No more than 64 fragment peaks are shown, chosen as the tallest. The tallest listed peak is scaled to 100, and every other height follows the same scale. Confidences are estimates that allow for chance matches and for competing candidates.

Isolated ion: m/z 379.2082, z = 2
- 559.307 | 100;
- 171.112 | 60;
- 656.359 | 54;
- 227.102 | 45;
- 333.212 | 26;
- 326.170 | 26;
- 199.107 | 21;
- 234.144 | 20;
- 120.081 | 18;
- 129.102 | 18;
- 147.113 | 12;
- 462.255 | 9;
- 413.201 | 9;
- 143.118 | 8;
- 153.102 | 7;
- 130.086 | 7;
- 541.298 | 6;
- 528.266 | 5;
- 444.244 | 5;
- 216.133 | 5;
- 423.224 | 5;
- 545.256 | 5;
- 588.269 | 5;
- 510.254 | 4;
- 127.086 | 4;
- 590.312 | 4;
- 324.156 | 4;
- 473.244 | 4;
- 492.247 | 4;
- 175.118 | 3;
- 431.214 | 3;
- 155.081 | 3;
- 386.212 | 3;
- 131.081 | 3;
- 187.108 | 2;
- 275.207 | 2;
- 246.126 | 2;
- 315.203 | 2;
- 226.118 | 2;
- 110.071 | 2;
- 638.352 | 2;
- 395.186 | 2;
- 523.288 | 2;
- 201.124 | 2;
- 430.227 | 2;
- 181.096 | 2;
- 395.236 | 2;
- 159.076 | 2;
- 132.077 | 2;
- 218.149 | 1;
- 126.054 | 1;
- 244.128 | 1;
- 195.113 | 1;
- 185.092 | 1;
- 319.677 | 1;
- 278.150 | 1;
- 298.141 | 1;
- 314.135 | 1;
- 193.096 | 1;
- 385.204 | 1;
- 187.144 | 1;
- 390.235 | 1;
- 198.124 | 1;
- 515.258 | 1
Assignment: TPPEVSK
Confidence in the match: 0.99
Close rivals: none found
Modifications: none
Formula: C33H56N8O12
Share of listed intensity explained: 80%
Backbone bonds with an ion: 6 of 6
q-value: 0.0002
Precursor neutral mass: 756.402 Da
Peak identities:
147.113	y1
234.144	y2
333.212	y3
462.255	y4
559.307	y5
656.359	y6
199.107	b2
129.102	y1-H2O
130.086	y1-NH3
216.133	y2-H2O
315.203	y3-H2O
444.244	y4-H2O
541.298	y5-H2O
638.352	y6-H2O
319.677	y6-H2O++
181.096	b2-H2O
278.150	b3-H2O
171.112	a2
187.108	int. VS
195.113	int. PP
227.102	int. PE
324.156	int. PPE
326.170	int. PEV
413.201	int. PEVS
423.224	int. PPEV
510.254	int. PPEVS

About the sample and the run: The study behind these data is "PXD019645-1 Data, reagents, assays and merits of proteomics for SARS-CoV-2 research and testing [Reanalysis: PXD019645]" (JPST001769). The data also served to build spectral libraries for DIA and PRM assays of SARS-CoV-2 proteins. The protease here was trypsin. Acquired on Orbitrap Fusion Lumos.